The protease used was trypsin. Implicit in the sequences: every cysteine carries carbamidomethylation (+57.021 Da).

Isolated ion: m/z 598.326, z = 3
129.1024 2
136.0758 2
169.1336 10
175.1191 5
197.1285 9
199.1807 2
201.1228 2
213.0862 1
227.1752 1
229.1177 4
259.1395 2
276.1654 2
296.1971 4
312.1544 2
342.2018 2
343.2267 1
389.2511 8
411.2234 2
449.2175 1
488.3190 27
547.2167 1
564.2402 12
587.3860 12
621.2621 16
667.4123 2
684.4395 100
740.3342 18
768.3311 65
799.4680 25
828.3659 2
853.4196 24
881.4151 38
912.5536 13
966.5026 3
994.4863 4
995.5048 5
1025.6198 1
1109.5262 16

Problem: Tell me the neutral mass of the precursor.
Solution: Result 1791.956 Da; calc: (m/z − 1.00728) × 3.

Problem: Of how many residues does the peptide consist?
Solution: The peptide has 15 residues.

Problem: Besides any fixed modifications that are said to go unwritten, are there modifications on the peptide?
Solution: Yes, it carries deamidation on N4.

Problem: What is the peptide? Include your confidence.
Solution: RYEN[Deamidated]GFILDPVVITR, probability 0.99

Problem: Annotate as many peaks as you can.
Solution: 136.0758 [imm Y]; 169.1336 [int(PV-CO)]; 175.1191 [y1]; 197.1285 [int(PV)]; 199.1807 [int(IL-CO)]; 201.1228 [int(LD-CO)]; 213.0862 [int(DP)]; 227.1752 [int(IL)]; 229.1177 [int(LD)]; 259.1395 [y2-NH3]; 276.1654 [y2]; 296.1971 [int(PVV)]; 312.1544 [int(DPV)]; 342.2018 [int(ILD)]; 389.2511 [y3]; 411.2234 [int(DPVV)]; 449.2175 [b3]; 488.3190 [y4]; 547.2167 [b4-NH3]; 564.2402 [b4]; 587.3860 [y5]; 621.2621 [b5]; 667.4123 [y6-NH3]; 684.4395 [y6]; 740.3342 [a6]; 768.3311 [b6]; 799.4680 [y7]; 853.4196 [a7]; 881.4151 [b7]; 912.5536 [y8]; 1109.5262 [b9]

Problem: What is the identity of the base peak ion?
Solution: The ion y6 gives the peak at m/z 684.4395; it corresponds to the last 6 residues (PVVITR), charge 1+.